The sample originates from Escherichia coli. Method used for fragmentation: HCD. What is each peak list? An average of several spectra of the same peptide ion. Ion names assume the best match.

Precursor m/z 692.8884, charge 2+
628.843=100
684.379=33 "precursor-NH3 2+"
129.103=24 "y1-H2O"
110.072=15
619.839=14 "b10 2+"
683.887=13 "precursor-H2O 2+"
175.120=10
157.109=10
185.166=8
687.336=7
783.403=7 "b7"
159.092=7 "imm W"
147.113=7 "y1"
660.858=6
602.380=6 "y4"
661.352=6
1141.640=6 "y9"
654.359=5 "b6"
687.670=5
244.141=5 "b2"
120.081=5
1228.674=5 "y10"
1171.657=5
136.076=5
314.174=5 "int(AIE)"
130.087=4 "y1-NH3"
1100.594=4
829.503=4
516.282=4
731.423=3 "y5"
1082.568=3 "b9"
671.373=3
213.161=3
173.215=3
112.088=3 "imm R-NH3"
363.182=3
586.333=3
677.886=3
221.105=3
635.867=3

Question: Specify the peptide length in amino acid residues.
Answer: It contains 11 residues.

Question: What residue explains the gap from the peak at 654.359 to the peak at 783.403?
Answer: Here the gap is 129.044, a match for glutamate (E) with its residue mass of 129.043.

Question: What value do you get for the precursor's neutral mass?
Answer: The expression (m/z − 1.00728) × 2 evaluates to 1383.762 Da.

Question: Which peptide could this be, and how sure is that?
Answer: RSPAIEEWLRK
Est. probability: 0.99
Competing matches: none in contention